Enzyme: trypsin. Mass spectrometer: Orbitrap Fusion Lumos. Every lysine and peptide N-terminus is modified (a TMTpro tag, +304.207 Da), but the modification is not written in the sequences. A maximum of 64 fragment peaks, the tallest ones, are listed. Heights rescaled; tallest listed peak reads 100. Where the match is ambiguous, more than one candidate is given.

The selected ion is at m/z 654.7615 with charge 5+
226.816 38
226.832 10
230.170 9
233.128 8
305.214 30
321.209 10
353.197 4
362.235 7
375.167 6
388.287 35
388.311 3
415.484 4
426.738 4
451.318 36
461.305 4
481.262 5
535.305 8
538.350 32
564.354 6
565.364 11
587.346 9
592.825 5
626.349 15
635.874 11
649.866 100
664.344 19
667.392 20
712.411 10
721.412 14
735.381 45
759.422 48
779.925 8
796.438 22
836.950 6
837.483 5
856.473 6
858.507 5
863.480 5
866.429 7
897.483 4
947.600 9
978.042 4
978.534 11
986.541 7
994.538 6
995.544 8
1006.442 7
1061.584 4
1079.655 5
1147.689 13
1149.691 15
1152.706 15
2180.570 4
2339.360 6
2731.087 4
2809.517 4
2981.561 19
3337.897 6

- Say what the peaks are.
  [(451.318, "y1 +K"), (538.350, "y2 +S"), (667.392, "y3 +E"), (796.438, "y4 +E"), (897.483, "y5 +T"), (994.538, "y6 +P"), (856.473, "y10 2+"), (986.541, "y12 2+ +PY"), (535.305, "b2 +ET"), (664.344, "b3 +E"), (735.381, "b4 +A"), (866.429, "b5 +M"), (649.866, "b6 2+ +K"), (779.925, "b8 2+ +PY"), (836.950, "b9 2+ +N"), (721.412, "b11 3+ +GK"), (759.422, "b12 3+ +N"), (375.167, "int PYN"), (564.354, "int MK"), (978.534, "int PYNGKN"), (305.214, "intact tag")]

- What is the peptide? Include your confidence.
  ETEAMKPYNGKNPTEESK
ID confidence: 99%

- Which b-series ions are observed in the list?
  b2, b3, b4, b5, b6, b8, b9, b11 and b12.